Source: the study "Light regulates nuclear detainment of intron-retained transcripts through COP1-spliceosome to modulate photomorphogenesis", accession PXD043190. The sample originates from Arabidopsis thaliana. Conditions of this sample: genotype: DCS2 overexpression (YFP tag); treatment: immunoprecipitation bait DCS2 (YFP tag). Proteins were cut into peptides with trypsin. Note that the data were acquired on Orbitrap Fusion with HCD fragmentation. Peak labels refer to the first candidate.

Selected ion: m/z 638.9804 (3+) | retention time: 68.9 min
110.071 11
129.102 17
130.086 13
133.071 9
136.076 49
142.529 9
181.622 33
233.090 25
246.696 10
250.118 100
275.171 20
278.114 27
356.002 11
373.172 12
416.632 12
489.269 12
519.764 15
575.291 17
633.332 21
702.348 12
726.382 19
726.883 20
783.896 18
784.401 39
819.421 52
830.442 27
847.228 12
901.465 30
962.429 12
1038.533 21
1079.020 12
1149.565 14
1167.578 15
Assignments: {"y3 +GAK": 275.17, "y9": 830.44, "y10 +A": 901.47, "y11 +H": 1038.53, "y11++": 519.76, "y13++ +VQ": 633.33, "y15++ +SV": 726.38, "y16++ +D": 783.90, "y17++ +A": 819.42, "b2 +NY": 278.11, "y1-H2O": 129.10, "y1-NH3": 130.09, "y12-NH3": 1149.57, "y12-NH3++": 575.29, "a2": 250.12, "ADSV internal": 373.17, "immonium H": 110.07, "immonium Y": 136.08, "y15++ 13C": 726.88}
Proposed sequence: NYADSVVQHAGQAVAEGAK
Match confidence: very likely, 90%
Runners-up: none found
Mods: none
Molecular formula: C81H127N25O29
Theoretical neutral mass: 1913.9232 Da
Error: -2.0 ppm
Backbone bonds with an ion: 8 of 18
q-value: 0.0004
Residues whose order the peaks leave open: N1-Y2, S5-V6, V7-Q8, G11-E16, G17-K19